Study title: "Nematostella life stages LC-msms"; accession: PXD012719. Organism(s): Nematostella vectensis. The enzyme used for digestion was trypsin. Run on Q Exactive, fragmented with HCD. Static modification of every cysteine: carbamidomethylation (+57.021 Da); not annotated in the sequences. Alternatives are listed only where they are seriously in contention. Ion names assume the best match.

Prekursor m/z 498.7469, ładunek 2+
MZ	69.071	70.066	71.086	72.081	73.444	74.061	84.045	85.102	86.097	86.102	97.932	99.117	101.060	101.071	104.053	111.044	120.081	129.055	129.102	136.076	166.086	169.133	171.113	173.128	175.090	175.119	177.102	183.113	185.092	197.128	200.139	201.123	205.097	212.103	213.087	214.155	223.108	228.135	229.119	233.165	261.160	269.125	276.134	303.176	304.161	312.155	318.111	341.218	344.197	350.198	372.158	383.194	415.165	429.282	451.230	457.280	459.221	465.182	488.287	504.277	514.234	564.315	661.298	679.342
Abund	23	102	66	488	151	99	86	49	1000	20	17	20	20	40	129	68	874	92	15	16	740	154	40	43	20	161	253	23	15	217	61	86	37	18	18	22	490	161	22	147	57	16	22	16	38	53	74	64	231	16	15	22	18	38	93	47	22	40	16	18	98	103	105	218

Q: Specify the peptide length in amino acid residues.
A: Peptide length = 9 residues.

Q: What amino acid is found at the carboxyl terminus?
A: Phenylalanine, symbol F.

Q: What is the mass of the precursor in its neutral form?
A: First m/z − 1.00728, then × 2: 995.479 Da.

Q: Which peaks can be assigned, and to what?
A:
- y1 +F, 166.086
- y2 +G, 223.108
- b3 +MAD, 318.111
- b4 +P, 415.165
- b5 +V, 514.234
- b6 +F, 661.298
- y2-H2O, 205.097
- a2, 175.090
- int. PV-CO, 169.133
- int. IG, 171.113
- int. DP-CO, 185.092
- int. PV, 197.128
- int. DP, 213.087
- int. FI-CO, 233.165
- int. FI, 261.160
- int. DPV, 312.155
- int. PVF, 344.197
- int. ADPV, 383.194
- int. PVFI, 457.280
- int. DPVF, 459.221
- Imm-P, 70.066
- Imm-V, 72.081
- Imm-L/I, 86.097
- Imm-M, 104.053
- Imm-F, 120.081

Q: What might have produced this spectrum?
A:
  MADPVFIGF, 0.99